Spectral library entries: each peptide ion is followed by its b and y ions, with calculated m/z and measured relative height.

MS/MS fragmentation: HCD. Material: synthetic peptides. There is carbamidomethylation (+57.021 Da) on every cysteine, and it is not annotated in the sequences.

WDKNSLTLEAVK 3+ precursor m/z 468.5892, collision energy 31
-----
[147.11,22] = y1
[246.18,16] = y2
[280.18,4] = y5 2+
[302.11,2] = b2
[316.15,2] = b5 2+
[317.22,25] = y3
[330.70,2] = y6 2+
[423.21,1] = b7 2+
[430.21,2] = b3
[446.26,41] = y4
[544.25,3] = b4
[551.83,1] = y10 2+
[559.34,44] = y5
[609.34,5] = y11 2+
[631.28,19] = b5
[660.39,100] = y6
[744.37,4] = b6
[773.48,7] = y7
[845.42,3] = b7
[860.51,7] = y8
[974.55,8] = y9
-----

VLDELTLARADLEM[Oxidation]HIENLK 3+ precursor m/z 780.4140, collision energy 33
-----
[147.11,13] = y1
[213.16,46] = b2
[260.20,5] = y2
[328.19,29] = b3
[374.24,14] = y3
[377.22,6] = y6 2+
[450.73,5] = y7 2+
[457.23,18] = b4
[503.28,28] = y4
[570.31,2] = b5
[571.80,8] = y9 2+
[616.37,13] = y5
[671.36,3] = b6
[720.39,3] = b13 2+
[742.88,7] = y12 2+
[753.43,14] = y6
[778.40,14] = y13 2+
[834.94,17] = y14 2+
[862.44,5] = b15 2+
[885.46,59] = y15 2+
[900.46,7] = y7
[942.01,35] = y16 2+
[1006.53,25] = y17 2+
[1029.50,4] = y8
[1064.04,100] = y18 2+
[1120.58,28] = y19 2+
[1142.59,6] = y9
[1197.65,8] = b11
[1439.77,4] = b13
-----

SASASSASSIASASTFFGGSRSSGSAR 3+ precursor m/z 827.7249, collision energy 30
-----
[159.08,20] = b2
[175.12,7] = y1
[246.11,19] = b3
[317.15,6] = b4
[404.18,3] = b5
[562.25,2] = b7
[608.30,2] = y12 2+
[658.82,5] = y13 2+
[702.34,13] = y14 2+
[737.86,10] = y15 2+
[781.37,41] = y16 2+
[816.89,75] = y17 2+
[873.43,33] = y18 2+
[916.95,57] = y19 2+
[960.46,100] = y20 2+
[995.98,48] = y21 2+
[1039.50,56] = y22 2+
[1068.52,3] = y11
[1074.99,7] = b24 2+
[1083.01,71] = y23 2+
[1118.53,13] = y24 2+
[1162.05,13] = y25 2+
-----

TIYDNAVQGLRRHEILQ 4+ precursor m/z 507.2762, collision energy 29
-----
[147.08,30] = y1
[215.14,45] = b2
[260.16,7] = y2
[378.20,2] = b3
[450.27,1] = y11 3+
[493.23,3] = b4
[502.29,1] = y4
[508.94,1] = b13 3+
[511.96,1] = y13 3+
[532.82,1] = y8 2+
[550.30,1] = y14 3+
[551.95,1] = b14 3+
[561.33,20] = y9 2+
[589.65,3] = b15 3+
[604.66,14] = y15 3+
[607.27,8] = b5
[625.36,100] = y10 2+
[627.34,1] = b16 3+
[639.35,3] = y5
[642.35,1] = y16 3+
[674.89,36] = y11 2+
[678.31,12] = b6
[710.41,17] = y12 2+
[762.91,4] = b13 2+
[767.43,51] = y13 2+
[824.95,48] = y14 2+
[883.97,2] = b15 2+
[906.48,2] = y15 2+
-----

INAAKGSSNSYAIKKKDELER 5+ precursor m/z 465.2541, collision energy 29
-----
[175.12,39] = y1
[228.13,15] = b2
[273.65,4] = y4 2+
[299.17,5] = b3
[304.16,4] = y2
[349.20,2] = y8 3+
[386.90,7] = y9 3+
[395.21,7] = y6 2+
[410.58,18] = y10 3+
[417.25,10] = y3
[459.26,20] = y7 2+
[464.93,25] = y11 3+
[493.94,16] = y12 3+
[523.30,39] = y8 2+
[531.96,5] = y13 3+
[546.29,32] = y4
[560.97,5] = y14 3+
[579.85,41] = y9 2+
[589.98,6] = y15 3+
[608.99,32] = y16 3+
[615.36,100] = y10 2+
[642.36,5] = b7
[651.68,14] = y17 3+
[661.32,19] = y5
[675.36,19] = y18 3+
[696.90,39] = y11 2+
[699.04,9] = y19 3+
[740.41,23] = y12 2+
[789.41,18] = y6
[797.43,4] = y13 2+
[840.95,6] = y14 2+
[912.98,10] = y16 2+
[917.51,14] = y7
[1045.60,5] = y8
-----

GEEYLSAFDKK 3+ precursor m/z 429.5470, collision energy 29
-----
[138.11,2] = y2 2+
[147.11,22] = y1
[187.07,57] = b2
[269.16,5] = y4 2+
[275.21,46] = y2
[304.67,4] = y5 2+
[316.11,11] = b3
[348.19,16] = y6 2+
[390.23,15] = y3
[404.73,15] = y7 2+
[479.18,2] = b4
[486.26,12] = y8 2+
[537.30,35] = y4
[550.78,2] = y9 2+
[608.34,34] = y5
[695.37,100] = y6
[808.46,36] = y7
[971.52,2] = y8
-----

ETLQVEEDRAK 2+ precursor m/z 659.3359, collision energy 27
-----
[147.11,8] = y1
[218.15,6] = y2
[231.10,27] = b2
[344.18,10] = b3
[374.25,27] = y3
[423.72,4] = y7 2+
[472.24,27] = b4
[487.75,26] = y8 2+
[489.28,19] = y4
[544.29,78] = y9 2+
[550.76,2] = b9 2+
[571.31,14] = b5
[594.81,29] = y10 2+
[618.32,33] = y5
[700.35,4] = b6
[747.36,100] = y6
[829.39,5] = b7
[846.43,88] = y7
[944.42,3] = b8
[974.49,41] = y8
[1087.57,14] = y9
[1100.52,3] = b9
[1171.56,5] = b10
-----